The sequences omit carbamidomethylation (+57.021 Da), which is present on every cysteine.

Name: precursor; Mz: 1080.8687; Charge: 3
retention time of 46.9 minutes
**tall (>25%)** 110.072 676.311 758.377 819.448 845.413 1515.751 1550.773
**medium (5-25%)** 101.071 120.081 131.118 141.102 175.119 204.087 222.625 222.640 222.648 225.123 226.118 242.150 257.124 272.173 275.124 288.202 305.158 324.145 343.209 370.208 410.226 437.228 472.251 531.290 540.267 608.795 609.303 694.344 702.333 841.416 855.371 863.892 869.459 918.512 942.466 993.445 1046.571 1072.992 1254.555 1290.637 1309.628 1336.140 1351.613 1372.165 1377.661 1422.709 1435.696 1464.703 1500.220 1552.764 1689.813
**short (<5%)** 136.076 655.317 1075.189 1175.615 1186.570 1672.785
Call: LQQQASGRPPMDLQPQSSDEQVPLHEAPR with an M+1 precursor
Conf.: 90%
Alternatives: n/a
Modified residues: none | Calculated monoisotopic mass: 3238.5789 Da | Observed mass: 3239.584 Da (M+1 peak)
Peak identities: 175.119 y1; 272.173 y2; 343.209 y3; 472.251 y4; 609.303 y5; 305.158 y5++; 819.448 y7; 410.226 y7++; 918.512 y8; 1046.571 y9; 1175.615 y10; 1290.637 y11; 1377.661 y12; 1464.703 y13; 1689.813 y15; 845.413 y15++; 1336.140 y24++; 1435.696 y26++; 242.150 b2; 370.208 b3; 869.459 b8; 1309.628 b12; 655.317 b12++; 1422.709 b13; 1550.773 b14; 1672.785 y15-NH3; 225.123 b2-NH3; 226.118 int. QP; 257.124 int. QQ; 101.071 imm Q; 110.072 imm H

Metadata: Biological source: Homo sapiens. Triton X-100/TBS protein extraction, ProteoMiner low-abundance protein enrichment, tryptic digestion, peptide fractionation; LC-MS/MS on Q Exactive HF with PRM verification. Conditions of this sample: material: kidney tissue; method: LC-MS/MS, Q Exactive HF. Enzymatic digestion was performed using trypsin. Ion dissociation was performed by HCD.